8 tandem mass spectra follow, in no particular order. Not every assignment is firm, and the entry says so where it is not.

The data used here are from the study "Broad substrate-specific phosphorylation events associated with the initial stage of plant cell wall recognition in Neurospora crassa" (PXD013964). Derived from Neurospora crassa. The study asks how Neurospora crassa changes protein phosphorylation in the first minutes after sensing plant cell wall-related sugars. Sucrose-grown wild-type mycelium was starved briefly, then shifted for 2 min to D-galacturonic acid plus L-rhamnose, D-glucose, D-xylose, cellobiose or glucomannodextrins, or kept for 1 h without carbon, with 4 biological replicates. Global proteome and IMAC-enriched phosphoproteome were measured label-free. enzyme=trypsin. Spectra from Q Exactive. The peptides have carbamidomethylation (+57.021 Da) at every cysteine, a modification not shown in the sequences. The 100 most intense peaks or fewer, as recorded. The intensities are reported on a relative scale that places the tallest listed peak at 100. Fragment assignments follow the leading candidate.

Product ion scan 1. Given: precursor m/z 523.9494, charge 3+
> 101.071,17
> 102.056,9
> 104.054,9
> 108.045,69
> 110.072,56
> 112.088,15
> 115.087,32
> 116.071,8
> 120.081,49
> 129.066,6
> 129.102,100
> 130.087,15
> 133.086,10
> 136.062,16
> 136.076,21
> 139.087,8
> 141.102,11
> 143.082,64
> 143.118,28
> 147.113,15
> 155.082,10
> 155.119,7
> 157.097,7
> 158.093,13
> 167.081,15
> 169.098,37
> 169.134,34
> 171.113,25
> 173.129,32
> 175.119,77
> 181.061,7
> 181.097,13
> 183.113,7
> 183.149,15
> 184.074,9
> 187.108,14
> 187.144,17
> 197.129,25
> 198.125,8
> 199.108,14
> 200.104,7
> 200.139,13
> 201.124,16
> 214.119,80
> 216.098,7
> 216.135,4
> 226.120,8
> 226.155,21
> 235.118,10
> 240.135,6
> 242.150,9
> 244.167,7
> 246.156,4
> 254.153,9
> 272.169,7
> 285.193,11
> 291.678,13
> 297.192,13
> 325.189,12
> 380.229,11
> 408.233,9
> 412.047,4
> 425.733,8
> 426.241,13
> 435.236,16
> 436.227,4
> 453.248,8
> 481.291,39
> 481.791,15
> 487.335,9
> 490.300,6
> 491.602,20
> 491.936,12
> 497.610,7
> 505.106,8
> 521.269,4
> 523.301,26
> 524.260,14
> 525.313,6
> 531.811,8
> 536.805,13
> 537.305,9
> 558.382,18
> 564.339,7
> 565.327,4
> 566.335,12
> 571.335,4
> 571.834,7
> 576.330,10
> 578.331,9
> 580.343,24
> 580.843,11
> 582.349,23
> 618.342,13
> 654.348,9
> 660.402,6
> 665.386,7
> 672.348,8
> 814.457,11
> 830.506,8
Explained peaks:
175.119	y1 +R
582.349	y5
291.678	y5++
143.082	b2 +AA
214.119	b3 +A
158.093	y1-NH3
565.327	y5-NH3
665.386	y6-H3PO4
481.291	y9-H3PO4++
521.269	y9-H2O++
531.811	y10-H3PO4++
580.343	y11-H3PO4++
115.087	a2
242.150	internal AAV
297.192	internal PKA
112.088	imm R-NH3
481.791	y9-H3PO4++ isotope
580.843	y11-H3PO4++ isotope
Sequence: AAAVPTPKAT[Phospho]PPGRR (90%)
PTMs: phosphorylation on T10
Elemental formula: C65H113N22O21P
Theoretical neutral mass: 1568.8188 Da
Matched intensity: 27%

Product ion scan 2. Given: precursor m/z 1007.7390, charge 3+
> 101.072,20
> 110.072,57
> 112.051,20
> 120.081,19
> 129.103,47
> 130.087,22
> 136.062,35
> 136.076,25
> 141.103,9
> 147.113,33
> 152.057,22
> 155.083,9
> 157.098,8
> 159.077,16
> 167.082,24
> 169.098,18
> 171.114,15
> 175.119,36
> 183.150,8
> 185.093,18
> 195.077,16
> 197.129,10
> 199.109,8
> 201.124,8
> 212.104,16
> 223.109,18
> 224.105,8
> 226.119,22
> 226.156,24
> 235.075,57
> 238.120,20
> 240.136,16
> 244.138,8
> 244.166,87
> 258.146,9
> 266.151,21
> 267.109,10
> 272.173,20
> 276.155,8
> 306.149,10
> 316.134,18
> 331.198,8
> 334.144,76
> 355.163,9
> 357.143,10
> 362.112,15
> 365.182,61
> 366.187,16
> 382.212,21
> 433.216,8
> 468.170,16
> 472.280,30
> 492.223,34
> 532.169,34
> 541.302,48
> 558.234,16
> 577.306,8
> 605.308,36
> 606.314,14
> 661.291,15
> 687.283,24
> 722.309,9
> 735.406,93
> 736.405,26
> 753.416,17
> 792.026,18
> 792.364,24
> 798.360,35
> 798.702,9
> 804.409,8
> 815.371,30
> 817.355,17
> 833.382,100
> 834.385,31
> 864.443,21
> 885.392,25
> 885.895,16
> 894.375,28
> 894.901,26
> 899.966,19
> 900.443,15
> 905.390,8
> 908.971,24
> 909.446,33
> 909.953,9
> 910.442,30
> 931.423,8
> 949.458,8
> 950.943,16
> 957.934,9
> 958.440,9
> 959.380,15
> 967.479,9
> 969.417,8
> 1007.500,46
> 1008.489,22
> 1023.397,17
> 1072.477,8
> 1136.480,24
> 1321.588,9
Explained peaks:
147.113	y1 +K
244.166	y2 +P
331.198	y3 +S
804.409	y8
967.479	y9 +Y
532.169	b5
1023.397	b10
1136.480	b11 +L
129.103	y1-H2O
130.087	y1-NH3
226.156	y2-H2O
157.098	y3-H2O++
817.355	y15-H3PO4++
894.375	y17-H3PO4++
950.943	y18-H3PO4++
468.170	b5-CH4SO
959.380	b10-CH4SO
1072.477	b11-CH4SO
101.072	imm Q
110.072	imm H
136.076	imm Y
Sequence: [Gln->pyro-Glu]-QGTM[Oxidation]DPGAHELPGS[Phospho]DTEDHYSDAISSPK (65%); or [Gln->pyro-Glu]-QGTM[Oxidation]DPGAHELPGSDT[Phospho]EDHYSDAISSPK (25%)

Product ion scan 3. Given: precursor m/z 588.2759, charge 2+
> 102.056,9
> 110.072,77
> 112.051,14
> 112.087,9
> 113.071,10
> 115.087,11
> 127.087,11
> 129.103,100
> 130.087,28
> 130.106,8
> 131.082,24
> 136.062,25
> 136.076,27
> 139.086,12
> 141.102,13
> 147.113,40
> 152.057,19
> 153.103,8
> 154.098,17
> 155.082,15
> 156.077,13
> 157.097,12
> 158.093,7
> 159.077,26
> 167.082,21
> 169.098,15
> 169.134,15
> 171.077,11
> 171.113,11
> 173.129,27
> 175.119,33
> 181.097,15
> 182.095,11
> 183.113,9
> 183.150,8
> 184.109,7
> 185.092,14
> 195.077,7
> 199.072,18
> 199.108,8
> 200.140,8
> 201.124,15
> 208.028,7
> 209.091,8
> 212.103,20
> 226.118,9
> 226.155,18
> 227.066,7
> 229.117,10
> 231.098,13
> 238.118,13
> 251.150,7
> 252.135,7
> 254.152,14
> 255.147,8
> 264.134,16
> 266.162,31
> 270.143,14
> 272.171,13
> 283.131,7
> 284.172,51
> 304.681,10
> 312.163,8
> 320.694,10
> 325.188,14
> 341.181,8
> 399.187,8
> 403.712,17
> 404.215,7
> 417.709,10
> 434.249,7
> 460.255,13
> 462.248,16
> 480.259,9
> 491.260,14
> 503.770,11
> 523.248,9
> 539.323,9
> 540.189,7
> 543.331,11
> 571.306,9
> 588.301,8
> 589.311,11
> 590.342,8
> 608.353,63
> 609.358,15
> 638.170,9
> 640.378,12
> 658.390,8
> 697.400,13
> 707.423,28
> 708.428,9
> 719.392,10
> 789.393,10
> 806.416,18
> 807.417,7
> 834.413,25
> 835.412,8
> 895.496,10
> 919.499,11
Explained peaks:
147.113	y1 +K
284.172	y2 +H
608.353	y5 +PNI
304.681	y5++
159.077	b2 +AS
129.103	y1-H2O
130.087	y1-NH3
266.162	y2-H2O
719.392	y6-H2O
806.416	y7-H3PO4
403.712	y7-H3PO4++
919.499	y8-H3PO4
460.255	y8-H3PO4++
503.770	y9-H3PO4++
254.152	b3-H2O
341.181	b4-H3PO4
131.082	a2
325.188	internal PNI
462.248	internal PNIH
102.056	imm E
110.072	imm H
130.106	y1-H2O isotope
404.215	y7-H3PO4++ isotope
609.358	y5 isotope
807.417	y7-H3PO4 isotope
Sequence: ASLS[Phospho]EPNIHK (99%)
PTMs: phosphorylation on S4
Elemental formula: C47H79N14O19P
Theoretical neutral mass: 1174.5384 Da
Matched intensity: 40%

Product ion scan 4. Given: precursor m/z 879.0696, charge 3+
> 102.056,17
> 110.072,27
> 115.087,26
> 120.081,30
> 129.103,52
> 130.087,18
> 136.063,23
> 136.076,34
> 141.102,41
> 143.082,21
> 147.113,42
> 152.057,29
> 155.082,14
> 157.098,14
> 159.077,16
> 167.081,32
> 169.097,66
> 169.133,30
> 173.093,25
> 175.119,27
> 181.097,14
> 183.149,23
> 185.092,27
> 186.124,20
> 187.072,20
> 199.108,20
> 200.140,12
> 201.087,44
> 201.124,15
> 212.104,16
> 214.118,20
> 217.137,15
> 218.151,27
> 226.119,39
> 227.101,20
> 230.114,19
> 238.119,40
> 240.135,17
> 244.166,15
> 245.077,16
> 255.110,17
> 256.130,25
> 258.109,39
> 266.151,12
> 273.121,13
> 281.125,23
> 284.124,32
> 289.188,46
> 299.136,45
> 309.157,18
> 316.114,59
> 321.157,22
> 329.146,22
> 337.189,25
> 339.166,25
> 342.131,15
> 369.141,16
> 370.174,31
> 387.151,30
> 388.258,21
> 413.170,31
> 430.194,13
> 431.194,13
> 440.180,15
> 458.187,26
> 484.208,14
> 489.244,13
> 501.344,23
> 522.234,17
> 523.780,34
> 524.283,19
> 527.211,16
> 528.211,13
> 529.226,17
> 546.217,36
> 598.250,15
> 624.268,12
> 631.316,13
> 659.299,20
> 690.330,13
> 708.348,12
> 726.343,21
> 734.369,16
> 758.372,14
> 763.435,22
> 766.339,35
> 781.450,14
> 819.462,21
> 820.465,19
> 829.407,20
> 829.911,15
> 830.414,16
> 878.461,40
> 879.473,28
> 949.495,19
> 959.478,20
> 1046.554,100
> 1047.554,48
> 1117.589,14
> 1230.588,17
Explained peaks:
147.113	y1 +K
218.151	y2 +A
289.188	y3 +A
388.258	y4 +V
501.344	y5 +L
763.435	y7 +FD
949.495	y9 +AD
1046.554	y10 +P
523.780	y10++
1117.589	y11 +A
201.087	b2 +AE
316.114	b3 +D
387.151	b4 +A
458.187	b5 +A
529.226	b6 +A
129.103	y1-H2O
130.087	y1-NH3
200.140	y2-H2O
201.124	y2-NH3
829.407	y17-NH3++
369.141	b4-H2O
440.180	b5-H2O
598.250	b7-H3PO4
766.339	b9-H3PO4
173.093	a2
430.194	a5
214.118	internal AAA
238.119	internal PAS-H2O
240.135	internal APA
255.110	internal SNA-H2O
256.130	internal PAS
258.109	internal DAA
266.151	internal PAP
273.121	internal SNA
281.125	internal PSN-H2O
284.124	internal PAD
299.136	internal PSN
329.146	internal DAAA
337.189	internal PAPA
370.174	internal PSNA
431.194	internal PADF
546.217	internal PADFD
659.299	internal PADFDL
102.056	imm E
120.081	imm F
524.283	y10++ isotope
829.911	y17-NH3++ isotope
830.414	y17-NH3++ 2nd isotope
1047.554	y10 isotope
Sequence: AEDAAAS[Phospho]PAPASTPSNAPADFDLVAAK (60%); or AEDAAASPAPAST[Phospho]PSNAPADFDLVAAK (20%); or AEDAAASPAPAS[Phospho]TPSNAPADFDLVAAK (10%); or AEDAAASPAPASTPS[Phospho]NAPADFDLVAAK (10%)

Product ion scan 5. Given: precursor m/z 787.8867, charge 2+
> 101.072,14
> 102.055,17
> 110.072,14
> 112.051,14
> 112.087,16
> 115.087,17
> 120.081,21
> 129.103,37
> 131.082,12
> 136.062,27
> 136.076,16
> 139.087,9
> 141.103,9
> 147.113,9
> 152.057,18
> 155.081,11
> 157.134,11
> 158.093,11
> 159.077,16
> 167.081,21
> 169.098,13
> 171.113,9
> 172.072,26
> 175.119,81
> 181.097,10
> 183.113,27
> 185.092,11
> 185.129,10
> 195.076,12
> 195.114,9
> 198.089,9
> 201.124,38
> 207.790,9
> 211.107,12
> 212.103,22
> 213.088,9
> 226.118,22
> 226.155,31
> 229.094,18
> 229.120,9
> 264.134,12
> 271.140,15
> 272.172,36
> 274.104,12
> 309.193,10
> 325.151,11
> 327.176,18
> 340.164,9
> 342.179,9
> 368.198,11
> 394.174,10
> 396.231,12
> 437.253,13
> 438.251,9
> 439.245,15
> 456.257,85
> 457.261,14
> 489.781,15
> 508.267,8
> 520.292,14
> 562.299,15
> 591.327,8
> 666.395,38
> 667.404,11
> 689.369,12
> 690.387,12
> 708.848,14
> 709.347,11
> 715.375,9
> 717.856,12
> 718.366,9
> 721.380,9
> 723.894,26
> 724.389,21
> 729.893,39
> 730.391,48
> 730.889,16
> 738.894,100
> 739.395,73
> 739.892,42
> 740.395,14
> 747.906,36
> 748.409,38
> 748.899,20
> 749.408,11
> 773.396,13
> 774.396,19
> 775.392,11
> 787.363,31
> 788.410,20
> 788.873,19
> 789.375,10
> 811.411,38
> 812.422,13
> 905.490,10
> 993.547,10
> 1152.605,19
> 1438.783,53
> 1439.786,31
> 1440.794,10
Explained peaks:
175.119	y1 +R
456.257	y4 +PPS
666.395	y6 +PL
172.072	b2 +NG
271.140	b3 +V
158.093	y1-NH3
342.179	y3-NH3
438.251	y4-H2O
489.781	y9-H3PO4++
811.411	b8-H3PO4
738.894	parent-H3PO4++
112.087	imm R-NH3
457.261	y4 isotope
667.404	y6 isotope
739.395	parent-H3PO4++ isotope
739.892	parent-H3PO4++ 2nd isotope
740.395	parent-H3PO4++ 3rd isotope
Sequence: NGVIDRSS[Phospho]PLPPSR (85%); or NGVIDRS[Phospho]SPLPPSR (5%)
PTMs: phosphorylation on S8
Elemental formula: C63H108N21O24P
Theoretical neutral mass: 1573.7614 Da
Matched intensity: 30%

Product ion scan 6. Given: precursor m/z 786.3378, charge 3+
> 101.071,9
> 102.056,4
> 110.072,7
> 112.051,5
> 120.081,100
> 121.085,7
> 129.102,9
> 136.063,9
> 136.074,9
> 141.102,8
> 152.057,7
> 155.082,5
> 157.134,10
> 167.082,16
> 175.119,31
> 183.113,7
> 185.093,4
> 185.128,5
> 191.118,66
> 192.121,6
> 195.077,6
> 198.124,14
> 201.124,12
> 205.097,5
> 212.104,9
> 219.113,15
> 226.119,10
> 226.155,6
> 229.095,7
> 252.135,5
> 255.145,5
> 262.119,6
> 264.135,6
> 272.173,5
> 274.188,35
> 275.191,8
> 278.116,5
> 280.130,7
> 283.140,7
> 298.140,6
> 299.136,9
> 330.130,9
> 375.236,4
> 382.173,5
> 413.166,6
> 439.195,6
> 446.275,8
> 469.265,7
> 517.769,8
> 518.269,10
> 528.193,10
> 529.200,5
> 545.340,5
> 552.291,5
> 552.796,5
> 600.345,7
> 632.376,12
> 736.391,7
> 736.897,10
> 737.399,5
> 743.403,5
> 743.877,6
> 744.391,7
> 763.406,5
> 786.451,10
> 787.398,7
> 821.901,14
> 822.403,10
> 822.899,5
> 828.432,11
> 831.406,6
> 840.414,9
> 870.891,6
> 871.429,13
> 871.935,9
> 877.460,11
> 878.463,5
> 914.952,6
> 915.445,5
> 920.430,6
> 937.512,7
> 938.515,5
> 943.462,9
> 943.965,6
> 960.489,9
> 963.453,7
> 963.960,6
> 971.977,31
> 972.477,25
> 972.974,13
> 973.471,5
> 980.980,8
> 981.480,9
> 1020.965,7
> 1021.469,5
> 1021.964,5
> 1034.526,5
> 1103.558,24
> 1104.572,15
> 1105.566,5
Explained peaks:
175.119	y1 +R
375.236	y3 +SL
446.275	y4 +A
545.340	y5 +V
632.376	y6 +S
763.406	y7 +M
877.460	y8 +N
1103.558	y10 +PE
552.291	y10++
219.113	b2 +AF
743.877	y14-H3PO4++
870.891	y16-H3PO4++
920.430	y17-H3PO4++
1020.965	y20-H3PO4++
191.118	a2
262.119	internal FGG
102.056	imm E
120.081	imm F
121.085	imm F isotope
192.121	a2 isotope
552.796	y10++ isotope
878.463	y8 isotope
1021.469	y20-H3PO4++ isotope
1021.964	y20-H3PO4++ 2nd isotope
Sequence: AFGGSVS[Phospho]SGSRT[Phospho]PENMSVASLR (30%); or AFGGSVSS[Phospho]GSRT[Phospho]PENMSVASLR (30%); or AFGGSVS[Phospho]SGS[Phospho]RTPENMSVASLR (15%); or AFGGSVSS[Phospho]GS[Phospho]RTPENMSVASLR (15%)

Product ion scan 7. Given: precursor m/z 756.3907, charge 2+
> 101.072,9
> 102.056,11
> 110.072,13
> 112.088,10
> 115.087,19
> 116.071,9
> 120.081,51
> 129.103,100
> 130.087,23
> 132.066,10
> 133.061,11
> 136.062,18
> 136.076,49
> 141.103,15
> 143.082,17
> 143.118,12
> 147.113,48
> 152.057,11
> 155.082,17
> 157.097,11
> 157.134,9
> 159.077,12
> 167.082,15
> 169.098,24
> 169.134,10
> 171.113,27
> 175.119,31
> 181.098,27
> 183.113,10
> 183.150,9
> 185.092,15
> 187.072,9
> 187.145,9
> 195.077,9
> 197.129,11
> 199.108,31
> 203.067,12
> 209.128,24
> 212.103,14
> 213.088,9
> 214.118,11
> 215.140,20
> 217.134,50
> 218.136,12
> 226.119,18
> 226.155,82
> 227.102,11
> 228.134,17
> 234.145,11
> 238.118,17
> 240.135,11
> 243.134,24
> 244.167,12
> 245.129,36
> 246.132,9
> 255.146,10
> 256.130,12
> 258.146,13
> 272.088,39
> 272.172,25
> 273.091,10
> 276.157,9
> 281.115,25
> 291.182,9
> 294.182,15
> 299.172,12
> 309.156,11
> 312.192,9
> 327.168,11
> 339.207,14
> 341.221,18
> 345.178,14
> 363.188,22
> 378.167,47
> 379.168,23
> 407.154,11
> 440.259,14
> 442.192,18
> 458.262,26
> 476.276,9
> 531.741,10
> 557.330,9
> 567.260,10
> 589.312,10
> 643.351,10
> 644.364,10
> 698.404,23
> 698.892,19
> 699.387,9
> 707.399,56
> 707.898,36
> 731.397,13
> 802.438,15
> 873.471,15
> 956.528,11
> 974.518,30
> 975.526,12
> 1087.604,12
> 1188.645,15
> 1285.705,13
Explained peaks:
147.113	y1 +K
276.157	y2 +E
363.188	y3 +S
476.276	y4 +I
226.155	b2 +KP
129.103	y1-H2O
130.087	y1-NH3
258.146	y2-H2O
345.178	y3-H2O
458.262	y4-H2O
557.330	y5-H2O
644.364	y6-H3PO4
731.397	y7-H3PO4
802.438	y8-H3PO4
442.192	y8-NH3++
873.471	y9-H3PO4
974.518	y10-H3PO4
1087.604	y11-H3PO4
1188.645	y12-H3PO4
1285.705	y13-H3PO4
643.351	y13-H3PO4++
209.128	b2-NH3
707.399	parent-H3PO4++
294.182	internal PTI-H2O
312.192	internal PTI
102.056	imm E
707.898	parent-H3PO4++ isotope
975.526	y10-H3PO4 isotope
Sequence: KPTITAASS[Phospho]VISEK (55%); or KPTITAASSVIS[Phospho]EK (25%); or KPTITAAS[Phospho]SVISEK (15%)

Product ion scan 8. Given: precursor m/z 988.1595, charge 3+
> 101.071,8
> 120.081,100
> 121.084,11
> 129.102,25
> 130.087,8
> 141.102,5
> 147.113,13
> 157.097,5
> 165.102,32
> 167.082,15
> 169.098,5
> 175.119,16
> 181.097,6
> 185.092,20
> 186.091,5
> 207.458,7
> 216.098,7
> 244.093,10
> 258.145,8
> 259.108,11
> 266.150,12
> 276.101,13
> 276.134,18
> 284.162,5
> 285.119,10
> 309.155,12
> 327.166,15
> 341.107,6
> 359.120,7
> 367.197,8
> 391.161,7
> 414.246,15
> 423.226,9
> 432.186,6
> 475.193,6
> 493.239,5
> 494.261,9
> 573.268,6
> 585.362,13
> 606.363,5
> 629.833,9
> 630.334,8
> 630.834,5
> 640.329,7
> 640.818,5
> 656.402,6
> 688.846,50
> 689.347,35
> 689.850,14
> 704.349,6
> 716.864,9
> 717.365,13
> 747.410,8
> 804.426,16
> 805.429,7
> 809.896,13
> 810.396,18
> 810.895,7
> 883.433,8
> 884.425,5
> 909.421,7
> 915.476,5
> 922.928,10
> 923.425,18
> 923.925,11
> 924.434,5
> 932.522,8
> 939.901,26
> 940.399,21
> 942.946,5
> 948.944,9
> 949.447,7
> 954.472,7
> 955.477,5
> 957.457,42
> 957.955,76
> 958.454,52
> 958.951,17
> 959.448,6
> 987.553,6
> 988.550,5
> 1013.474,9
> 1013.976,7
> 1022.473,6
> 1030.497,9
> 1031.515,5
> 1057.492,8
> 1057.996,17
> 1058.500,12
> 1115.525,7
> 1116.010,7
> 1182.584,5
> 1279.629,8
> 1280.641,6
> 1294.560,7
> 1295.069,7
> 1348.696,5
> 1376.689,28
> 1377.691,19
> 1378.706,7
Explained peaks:
147.113	y1 +K
423.226	y3 +FE
494.261	y4 +A
747.410	y7 +PGV
804.426	y8 +G
1182.584	y11 +SYQ
1279.629	y12 +P
640.329	y12++
1376.689	y13 +P
688.846	y13++
704.349	b6
1030.497	b9 +PTQ
129.102	y1-H2O
130.087	y1-NH3
258.145	y2-H2O
606.363	b6-H3PO4
884.425	b8-H2O
932.522	b9-H3PO4
1013.474	b9-NH3
266.150	internal APP
284.162	internal PSV
309.155	internal PTQ-H2O
327.166	internal PTQ
367.197	internal TAPP
475.193	internal PS[Phospho]PL
573.268	internal PPSYQ
101.071	imm Q
120.081	imm F
121.084	imm F isotope
689.347	y13++ isotope
689.850	y13++ 2nd isotope
805.429	y8 isotope
1280.641	y12 isotope
1377.691	y13 isotope
1378.706	y13 2nd isotope
Sequence: KTPS[Phospho]PLPTQPSVTTAPPSYQGPGVAFEK (60%); or KT[Phospho]PSPLPTQPSVTTAPPSYQGPGVAFEK (30%)